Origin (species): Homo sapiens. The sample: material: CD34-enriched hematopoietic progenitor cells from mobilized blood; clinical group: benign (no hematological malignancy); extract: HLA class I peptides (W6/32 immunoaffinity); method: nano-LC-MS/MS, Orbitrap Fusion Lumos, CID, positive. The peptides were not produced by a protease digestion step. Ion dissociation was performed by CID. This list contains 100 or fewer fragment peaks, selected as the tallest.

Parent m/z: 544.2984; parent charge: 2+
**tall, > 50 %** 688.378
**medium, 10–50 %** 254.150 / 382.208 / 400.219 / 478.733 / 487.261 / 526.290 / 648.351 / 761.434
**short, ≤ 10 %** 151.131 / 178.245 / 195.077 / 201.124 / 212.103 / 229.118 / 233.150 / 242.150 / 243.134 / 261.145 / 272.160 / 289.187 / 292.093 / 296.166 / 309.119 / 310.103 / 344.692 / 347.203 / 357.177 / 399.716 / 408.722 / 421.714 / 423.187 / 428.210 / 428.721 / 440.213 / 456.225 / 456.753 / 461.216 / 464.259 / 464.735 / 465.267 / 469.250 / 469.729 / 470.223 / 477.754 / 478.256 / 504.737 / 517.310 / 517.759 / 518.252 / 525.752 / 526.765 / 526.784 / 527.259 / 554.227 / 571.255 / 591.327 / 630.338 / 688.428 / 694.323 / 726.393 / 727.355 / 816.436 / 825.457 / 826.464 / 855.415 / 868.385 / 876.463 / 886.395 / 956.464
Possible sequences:
1. GTLQPPFTAR, 0.99
PTMs: none | Formula: C49H78N14O14 | Calculated monoisotopic mass: 1086.5822 Da | Share of listed intensity explained: 48% | Cleavages seen: 5 of 9 | Source protein: Integrator complex subunit 5 (INTS5, Q6P9B9) | Protein's organism: Homo sapiens | Residues the ladder does not order: G1-T2, P6-F7, T8-R10
Peak identities:
242.150 int LQ
254.150 b3-H2O
272.160 b3
296.166 y5++
344.692 y6++
347.203 y3
382.208 b4-H2O
399.716 y7-H2O++
400.219 b4
408.722 y7++
456.753 y8-NH3++
465.267 y8++
591.327 y5
688.378 y6
816.436 y7
Another precursor seems to contribute: NPDIMRQTL [z=2] - b2 212.103, y2 233.150, b4 440.213, y4 517.310, b5 571.255, y5 648.351, b6 727.355, y6 761.434, b7 855.415, y7 876.463, b8 956.464